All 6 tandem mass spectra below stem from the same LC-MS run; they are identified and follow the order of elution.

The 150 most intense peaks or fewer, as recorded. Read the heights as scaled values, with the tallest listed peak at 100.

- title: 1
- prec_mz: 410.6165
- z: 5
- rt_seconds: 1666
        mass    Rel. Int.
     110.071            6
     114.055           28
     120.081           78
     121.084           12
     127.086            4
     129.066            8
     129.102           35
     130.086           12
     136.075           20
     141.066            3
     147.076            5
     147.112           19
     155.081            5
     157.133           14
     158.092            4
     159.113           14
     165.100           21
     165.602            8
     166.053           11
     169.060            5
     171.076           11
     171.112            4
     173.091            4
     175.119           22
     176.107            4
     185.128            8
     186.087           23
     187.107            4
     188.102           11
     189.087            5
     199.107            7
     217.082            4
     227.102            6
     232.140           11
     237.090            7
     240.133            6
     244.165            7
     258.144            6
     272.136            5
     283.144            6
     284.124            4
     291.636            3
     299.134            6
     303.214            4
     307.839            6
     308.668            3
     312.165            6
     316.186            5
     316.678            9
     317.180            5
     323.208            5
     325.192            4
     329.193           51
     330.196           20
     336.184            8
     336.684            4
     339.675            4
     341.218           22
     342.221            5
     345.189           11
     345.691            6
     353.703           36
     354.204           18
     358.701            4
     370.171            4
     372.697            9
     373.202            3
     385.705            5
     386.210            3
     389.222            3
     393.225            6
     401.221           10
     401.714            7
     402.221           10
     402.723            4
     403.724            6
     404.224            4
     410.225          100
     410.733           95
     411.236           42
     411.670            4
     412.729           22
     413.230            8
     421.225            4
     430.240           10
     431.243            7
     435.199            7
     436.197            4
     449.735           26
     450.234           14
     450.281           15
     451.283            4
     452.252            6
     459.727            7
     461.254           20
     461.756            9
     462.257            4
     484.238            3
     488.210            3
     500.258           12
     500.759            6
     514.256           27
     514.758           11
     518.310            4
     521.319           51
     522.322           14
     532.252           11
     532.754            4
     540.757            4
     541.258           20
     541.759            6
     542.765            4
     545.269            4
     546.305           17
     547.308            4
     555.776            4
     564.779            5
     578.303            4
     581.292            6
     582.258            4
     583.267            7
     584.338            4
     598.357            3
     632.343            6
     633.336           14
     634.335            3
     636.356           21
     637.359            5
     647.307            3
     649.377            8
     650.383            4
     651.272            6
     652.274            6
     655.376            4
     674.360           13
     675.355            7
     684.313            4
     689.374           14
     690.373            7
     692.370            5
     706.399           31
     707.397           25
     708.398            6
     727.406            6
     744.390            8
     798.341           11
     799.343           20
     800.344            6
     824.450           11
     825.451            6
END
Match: GAGPHRPAPGETPPEEKPPK - firm
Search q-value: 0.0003; Organism: Bos taurus; Termini: one end was not made by the enzyme
Assignments:
mz,ion
110.071,immonium H
129.066,b2
129.102,y1-H2O
130.086,y1-NH3
147.112,y1
158.092,a3
171.112,y3 2+
186.087,b3
244.165,y2
284.124,internal PGE
307.839,y8 3+
323.208,y3-H2O
341.218,y3
342.221,y3 isotope
372.697,b8 2+
373.202,b8 2+ isotope
403.724,y7-H2O 2+
404.224,y7-H2O 2+ isotope
412.729,y7 2+
413.230,y7 2+ isotope
421.225,b9 2+
449.735,b10 2+
450.234,b10 2+ isotope
452.252,y8-H2O 2+
461.254,y8 2+
461.756,y8 2+ isotope
462.257,internal HRPA
484.238,internal PEEK
514.256,b11 2+
514.758,b11 2+ isotope
555.776,b12-H2O 2+
564.779,b12 2+
581.292,internal PPEEK
598.357,y5
744.390,b8
824.450,y7
825.451,y7 isotope

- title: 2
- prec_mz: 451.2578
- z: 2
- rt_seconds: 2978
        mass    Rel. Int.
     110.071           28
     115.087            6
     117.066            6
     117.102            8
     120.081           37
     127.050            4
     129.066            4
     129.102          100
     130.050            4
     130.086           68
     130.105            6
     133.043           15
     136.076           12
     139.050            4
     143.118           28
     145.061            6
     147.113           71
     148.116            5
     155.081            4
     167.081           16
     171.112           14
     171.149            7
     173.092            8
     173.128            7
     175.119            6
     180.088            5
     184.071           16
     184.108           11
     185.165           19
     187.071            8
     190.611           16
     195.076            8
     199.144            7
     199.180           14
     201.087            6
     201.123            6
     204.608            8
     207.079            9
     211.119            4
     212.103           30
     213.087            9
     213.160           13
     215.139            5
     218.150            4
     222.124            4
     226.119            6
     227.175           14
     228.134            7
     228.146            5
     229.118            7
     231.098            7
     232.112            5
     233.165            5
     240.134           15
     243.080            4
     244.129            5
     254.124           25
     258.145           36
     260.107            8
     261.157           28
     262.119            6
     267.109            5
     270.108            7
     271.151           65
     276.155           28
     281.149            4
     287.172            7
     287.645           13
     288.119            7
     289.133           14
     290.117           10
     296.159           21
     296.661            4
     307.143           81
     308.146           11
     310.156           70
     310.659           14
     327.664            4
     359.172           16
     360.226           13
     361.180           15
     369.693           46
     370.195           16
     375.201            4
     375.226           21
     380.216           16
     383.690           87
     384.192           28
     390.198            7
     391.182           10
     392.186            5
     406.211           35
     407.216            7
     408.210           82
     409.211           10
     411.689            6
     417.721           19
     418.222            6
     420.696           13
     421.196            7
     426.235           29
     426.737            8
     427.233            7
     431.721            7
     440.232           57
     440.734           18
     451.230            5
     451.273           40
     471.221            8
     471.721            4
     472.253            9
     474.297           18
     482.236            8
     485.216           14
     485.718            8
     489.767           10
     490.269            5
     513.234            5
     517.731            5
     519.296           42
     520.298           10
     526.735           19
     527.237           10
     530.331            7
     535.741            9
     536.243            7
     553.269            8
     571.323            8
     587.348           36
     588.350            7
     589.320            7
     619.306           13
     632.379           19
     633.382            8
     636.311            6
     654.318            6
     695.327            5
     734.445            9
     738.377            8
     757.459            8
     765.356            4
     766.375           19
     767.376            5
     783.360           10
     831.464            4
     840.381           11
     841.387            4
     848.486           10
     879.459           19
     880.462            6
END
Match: GSGLGGLVNK - good
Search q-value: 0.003; Termini: one end was not made by the enzyme
Assignments:
mz,ion
117.066,a2
127.050,b2-H2O
129.102,y1-H2O
130.086,y1-NH3
130.105,y1-H2O isotope
145.061,b2
147.113,y1
148.116,y1 isotope
184.071,b3-H2O
244.129,y2-NH3
261.157,y2
360.226,y3
530.331,y5
587.348,y6
588.350,y6 isotope
738.377,b9-NH3
757.459,y8

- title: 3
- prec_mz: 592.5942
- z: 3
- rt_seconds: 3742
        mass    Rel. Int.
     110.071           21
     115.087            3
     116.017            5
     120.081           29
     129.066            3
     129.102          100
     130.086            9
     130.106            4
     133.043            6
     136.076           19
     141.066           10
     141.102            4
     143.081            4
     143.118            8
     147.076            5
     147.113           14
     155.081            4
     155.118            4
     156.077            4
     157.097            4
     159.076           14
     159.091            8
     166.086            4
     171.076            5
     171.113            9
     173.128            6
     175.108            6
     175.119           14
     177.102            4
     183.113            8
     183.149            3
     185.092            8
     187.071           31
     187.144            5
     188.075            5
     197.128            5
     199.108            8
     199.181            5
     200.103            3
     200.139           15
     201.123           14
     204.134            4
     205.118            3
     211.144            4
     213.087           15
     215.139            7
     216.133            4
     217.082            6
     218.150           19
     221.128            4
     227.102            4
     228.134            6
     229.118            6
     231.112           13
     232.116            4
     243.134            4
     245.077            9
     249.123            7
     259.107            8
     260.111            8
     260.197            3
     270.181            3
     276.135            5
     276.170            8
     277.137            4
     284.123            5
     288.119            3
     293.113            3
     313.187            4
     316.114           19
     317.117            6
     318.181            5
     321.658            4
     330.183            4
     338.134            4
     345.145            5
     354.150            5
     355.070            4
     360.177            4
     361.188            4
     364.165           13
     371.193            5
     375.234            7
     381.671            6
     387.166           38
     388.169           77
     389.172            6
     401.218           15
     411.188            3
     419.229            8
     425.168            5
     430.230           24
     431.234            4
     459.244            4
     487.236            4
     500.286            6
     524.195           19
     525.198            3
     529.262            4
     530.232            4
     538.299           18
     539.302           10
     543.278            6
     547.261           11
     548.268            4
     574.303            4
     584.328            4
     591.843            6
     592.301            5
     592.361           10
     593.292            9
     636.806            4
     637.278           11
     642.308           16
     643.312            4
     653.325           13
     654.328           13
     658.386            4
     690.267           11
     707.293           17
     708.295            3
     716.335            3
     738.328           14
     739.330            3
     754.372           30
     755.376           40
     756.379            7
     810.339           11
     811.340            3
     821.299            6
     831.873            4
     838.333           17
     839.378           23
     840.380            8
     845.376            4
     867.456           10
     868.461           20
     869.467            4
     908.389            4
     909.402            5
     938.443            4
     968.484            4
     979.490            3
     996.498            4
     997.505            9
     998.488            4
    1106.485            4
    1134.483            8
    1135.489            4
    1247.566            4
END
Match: QFRN(deam)C(cam)MVTTLC(cam)C(cam)GK - good
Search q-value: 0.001; Organism: Bos taurus
Assignments:
mz,ion
120.081,immonium F
129.102,y1-H2O
130.086,y1-NH3
130.106,y1-H2O isotope
133.043,immonium C(cam)
147.113,y1
204.134,y2
259.107,b2-NH3
276.135,b2
345.145,b5-H2O 2+
354.150,b5 2+
364.165,y3
411.188,y7-H2O 2+
524.195,y4
525.198,y4 isotope
530.232,b4-NH3
547.261,b4
548.268,b4 isotope
637.278,y5
690.267,b5-NH3
707.293,b5
708.295,b5 isotope
738.328,y6
739.330,y6 isotope
810.339,a6
811.340,a6 isotope
838.333,b6
839.378,y7
840.380,y7 isotope
938.443,y8

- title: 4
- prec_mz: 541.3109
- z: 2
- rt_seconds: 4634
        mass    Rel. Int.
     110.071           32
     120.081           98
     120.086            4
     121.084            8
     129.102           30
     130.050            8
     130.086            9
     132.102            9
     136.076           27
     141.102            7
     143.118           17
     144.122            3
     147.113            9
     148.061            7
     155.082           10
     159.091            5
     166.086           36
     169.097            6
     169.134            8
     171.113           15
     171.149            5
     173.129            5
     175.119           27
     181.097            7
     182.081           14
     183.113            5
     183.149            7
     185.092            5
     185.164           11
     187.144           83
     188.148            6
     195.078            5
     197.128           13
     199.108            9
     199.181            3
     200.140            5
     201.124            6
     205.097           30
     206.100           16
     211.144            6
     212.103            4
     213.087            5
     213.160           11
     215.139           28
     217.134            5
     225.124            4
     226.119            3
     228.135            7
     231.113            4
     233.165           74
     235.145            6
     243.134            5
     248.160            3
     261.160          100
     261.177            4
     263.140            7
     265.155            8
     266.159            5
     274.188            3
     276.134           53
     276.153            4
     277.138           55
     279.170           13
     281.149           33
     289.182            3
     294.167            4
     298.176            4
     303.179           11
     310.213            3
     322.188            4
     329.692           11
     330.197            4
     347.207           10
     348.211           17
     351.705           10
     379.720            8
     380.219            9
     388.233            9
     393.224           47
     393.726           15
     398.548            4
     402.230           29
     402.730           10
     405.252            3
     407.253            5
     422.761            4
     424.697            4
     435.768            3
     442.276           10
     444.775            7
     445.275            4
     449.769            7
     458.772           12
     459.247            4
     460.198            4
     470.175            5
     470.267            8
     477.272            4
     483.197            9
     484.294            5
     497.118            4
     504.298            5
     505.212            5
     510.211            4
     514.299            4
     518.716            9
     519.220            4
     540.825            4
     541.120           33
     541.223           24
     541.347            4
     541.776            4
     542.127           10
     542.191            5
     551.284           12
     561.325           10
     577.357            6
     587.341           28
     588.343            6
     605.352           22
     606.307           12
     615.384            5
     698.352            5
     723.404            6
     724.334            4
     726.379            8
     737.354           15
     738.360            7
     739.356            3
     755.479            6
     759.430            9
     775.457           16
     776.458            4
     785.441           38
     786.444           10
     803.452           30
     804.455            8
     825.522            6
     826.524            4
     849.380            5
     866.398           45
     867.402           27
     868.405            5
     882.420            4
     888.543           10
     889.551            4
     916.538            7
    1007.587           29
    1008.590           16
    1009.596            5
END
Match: HRLPTPTLF - firm
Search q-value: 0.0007; Organism: Bos taurus; Termini: one end was not made by the enzyme
Assignments:
mz,ion
110.071,immonium H
120.081,immonium F
121.084,immonium F isotope
166.086,y1
261.160,y2-H2O
277.138,b2-NH3
279.170,y2
294.167,b2
303.179,b5 2+
351.705,b6 2+
380.219,y3
393.224,b7-H2O 2+
393.726,b7-H2O 2+ isotope
402.230,b7 2+
402.730,b7 2+ isotope
407.253,b3
449.769,b8-H2O 2+
458.772,b8 2+
477.272,y4
577.357,a5
587.341,b5-H2O
588.343,b5-H2O isotope
605.352,b5
775.457,a7
776.458,a7 isotope
785.441,b7-H2O
786.444,b7-H2O isotope
803.452,b7
804.455,b7 isotope
888.543,a8
889.551,a8 isotope
916.538,b8

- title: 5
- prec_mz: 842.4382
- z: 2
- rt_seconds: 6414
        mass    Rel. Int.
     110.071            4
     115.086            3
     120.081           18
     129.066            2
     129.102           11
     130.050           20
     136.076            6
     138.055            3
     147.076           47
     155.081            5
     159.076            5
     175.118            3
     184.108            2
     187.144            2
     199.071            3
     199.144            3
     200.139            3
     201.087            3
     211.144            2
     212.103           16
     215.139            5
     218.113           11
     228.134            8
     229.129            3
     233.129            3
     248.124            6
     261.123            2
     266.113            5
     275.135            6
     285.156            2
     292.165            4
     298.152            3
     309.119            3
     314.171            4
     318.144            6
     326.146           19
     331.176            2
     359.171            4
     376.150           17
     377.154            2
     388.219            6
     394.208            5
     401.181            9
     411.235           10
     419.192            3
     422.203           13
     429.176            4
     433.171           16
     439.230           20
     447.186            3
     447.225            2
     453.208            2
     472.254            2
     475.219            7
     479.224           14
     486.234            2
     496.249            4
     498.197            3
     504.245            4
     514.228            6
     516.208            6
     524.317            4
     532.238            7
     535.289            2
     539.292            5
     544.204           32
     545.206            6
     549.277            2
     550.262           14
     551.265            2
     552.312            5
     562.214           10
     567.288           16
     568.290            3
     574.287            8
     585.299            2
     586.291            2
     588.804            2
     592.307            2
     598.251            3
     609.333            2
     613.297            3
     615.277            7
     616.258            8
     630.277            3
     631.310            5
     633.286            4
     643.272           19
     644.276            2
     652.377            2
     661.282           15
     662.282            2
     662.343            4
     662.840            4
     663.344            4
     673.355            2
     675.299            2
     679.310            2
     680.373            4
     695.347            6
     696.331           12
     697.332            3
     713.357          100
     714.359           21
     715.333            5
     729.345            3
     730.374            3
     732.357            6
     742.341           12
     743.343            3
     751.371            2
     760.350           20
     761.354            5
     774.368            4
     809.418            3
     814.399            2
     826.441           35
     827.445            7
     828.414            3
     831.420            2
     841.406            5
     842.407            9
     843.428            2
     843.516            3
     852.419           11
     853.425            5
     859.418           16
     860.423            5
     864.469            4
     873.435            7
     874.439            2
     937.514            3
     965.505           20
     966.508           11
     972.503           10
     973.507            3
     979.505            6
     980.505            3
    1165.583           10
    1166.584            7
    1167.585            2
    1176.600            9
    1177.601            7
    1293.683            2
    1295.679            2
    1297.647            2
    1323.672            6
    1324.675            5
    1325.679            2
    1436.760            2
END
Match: TILHGGTGDLPNFITGA - good
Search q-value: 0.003; Organism: Bos taurus; Termini: one end was not made by the enzyme
Assignments:
mz,ion
110.071,immonium H
120.081,immonium F
129.066,y2-H2O
147.076,y2
187.144,a2
215.139,b2
248.124,y3
588.804,b12 2+
652.377,a7
662.343,b13 2+
662.840,b13 2+ isotope
663.344,b13 2+ 2nd isotope
680.373,b7
852.419,b9
853.425,b9 isotope
937.514,a10
965.505,b10
966.508,b10 isotope
1176.600,b12
1177.601,b12 isotope
1295.679,a13
1323.672,b13
1324.675,b13 isotope
1325.679,b13 2nd isotope
1436.760,b14

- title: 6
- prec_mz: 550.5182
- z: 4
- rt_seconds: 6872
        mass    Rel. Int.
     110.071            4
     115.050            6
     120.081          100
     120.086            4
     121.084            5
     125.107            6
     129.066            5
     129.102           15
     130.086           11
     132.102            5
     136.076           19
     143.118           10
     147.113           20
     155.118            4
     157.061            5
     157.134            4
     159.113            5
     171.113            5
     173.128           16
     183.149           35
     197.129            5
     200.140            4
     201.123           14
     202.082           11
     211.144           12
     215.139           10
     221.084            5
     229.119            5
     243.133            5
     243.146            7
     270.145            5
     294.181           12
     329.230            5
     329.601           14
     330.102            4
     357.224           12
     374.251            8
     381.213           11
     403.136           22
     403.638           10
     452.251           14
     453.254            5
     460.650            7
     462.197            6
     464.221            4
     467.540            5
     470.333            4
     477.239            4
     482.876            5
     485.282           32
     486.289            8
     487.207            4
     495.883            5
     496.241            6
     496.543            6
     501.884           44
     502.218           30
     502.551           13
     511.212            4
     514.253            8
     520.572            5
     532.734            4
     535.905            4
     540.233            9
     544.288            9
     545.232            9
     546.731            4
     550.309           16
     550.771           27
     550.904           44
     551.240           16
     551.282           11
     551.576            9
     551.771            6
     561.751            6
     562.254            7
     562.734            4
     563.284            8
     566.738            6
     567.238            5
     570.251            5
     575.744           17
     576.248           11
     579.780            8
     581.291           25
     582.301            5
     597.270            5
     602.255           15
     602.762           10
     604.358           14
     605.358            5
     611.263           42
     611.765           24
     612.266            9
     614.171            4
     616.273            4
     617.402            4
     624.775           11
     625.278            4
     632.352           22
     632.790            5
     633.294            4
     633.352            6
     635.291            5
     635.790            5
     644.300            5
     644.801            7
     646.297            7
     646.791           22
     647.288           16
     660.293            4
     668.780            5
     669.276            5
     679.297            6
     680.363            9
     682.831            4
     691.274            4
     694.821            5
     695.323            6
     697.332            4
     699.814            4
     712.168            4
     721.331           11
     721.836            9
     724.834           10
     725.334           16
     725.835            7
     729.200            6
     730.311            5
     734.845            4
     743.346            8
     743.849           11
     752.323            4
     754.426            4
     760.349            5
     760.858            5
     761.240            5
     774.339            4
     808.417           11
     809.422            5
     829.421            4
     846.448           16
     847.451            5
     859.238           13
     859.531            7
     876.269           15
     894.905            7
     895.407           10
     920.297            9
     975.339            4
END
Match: LSPITSDPTEAAAVGAVEASFK with a calcium ion in place of two protons (+37.947 Da) (unlocalised) - good
Assignments:
mz,ion
120.081,immonium F
121.084,immonium F isotope
129.102,y1-H2O
130.086,y1-NH3
147.113,y1
173.128,a2
201.123,b2
294.181,y2
381.213,y3
452.251,y4
453.254,y4 isotope
514.253,internal PITSD
563.284,y5-H2O
581.291,y5
635.291,y13-H2O 2+
635.790,y13-H2O 2+ isotope
644.300,y13 2+
644.801,y13 2+ isotope
680.363,y6
694.821,y14 2+
695.323,y14 2+ isotope
743.346,y15 2+
743.849,y15 2+ isotope
808.417,y8
809.422,y8 isotope
894.905,y18 2+
895.407,y18 2+ isotope

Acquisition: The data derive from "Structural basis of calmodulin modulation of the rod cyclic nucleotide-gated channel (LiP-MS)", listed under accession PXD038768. Sample organism: Bos taurus. Conditions of this sample: material: rod outer segment membranes. Protease for the digest: trypsin. The instrument was Orbitrap Exploris 480, and the fragmentation method was HCD.